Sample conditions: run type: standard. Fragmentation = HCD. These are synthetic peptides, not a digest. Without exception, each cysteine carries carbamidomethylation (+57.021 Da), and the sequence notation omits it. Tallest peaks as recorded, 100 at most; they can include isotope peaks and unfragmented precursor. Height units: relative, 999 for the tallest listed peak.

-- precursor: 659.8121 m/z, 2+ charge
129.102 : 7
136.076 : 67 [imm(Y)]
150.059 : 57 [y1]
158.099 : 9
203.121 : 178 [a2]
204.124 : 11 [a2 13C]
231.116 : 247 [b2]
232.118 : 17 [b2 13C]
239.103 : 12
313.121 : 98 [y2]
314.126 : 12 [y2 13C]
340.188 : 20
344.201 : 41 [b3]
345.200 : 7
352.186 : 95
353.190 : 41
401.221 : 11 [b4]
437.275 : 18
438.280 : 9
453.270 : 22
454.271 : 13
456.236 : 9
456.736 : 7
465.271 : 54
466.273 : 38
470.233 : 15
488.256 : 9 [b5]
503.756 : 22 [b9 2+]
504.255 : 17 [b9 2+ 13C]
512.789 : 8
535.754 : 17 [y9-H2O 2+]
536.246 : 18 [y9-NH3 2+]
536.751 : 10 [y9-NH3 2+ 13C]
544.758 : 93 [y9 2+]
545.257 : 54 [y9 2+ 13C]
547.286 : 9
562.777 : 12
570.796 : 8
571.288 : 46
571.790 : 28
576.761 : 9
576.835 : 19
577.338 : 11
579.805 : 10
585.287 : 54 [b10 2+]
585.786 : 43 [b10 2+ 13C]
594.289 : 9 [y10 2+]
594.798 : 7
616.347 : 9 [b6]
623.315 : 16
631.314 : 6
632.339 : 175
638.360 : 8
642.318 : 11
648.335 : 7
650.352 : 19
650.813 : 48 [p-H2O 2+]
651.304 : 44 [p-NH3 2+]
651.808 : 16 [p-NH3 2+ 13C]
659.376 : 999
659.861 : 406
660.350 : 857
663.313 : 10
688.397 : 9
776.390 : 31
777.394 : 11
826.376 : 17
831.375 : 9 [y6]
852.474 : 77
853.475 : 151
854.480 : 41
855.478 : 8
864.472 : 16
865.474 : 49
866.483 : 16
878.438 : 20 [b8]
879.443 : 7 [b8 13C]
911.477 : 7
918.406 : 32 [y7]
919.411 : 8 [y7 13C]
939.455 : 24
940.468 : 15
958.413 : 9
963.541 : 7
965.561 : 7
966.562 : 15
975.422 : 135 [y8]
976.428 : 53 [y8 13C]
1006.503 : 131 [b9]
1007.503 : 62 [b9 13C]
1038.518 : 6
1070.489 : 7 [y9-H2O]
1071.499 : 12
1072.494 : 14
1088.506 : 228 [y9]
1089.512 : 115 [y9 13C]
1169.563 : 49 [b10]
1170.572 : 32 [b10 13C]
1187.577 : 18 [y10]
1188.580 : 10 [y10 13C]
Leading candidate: MVIGSKFDQYM (confident, 99%)
PTMs: none | Monoisotopic mass: 1317.6097 Da | Explained intensity: 37% | Bonds covered: 9 of 10 | Measured neutral mass: 1317.610 Da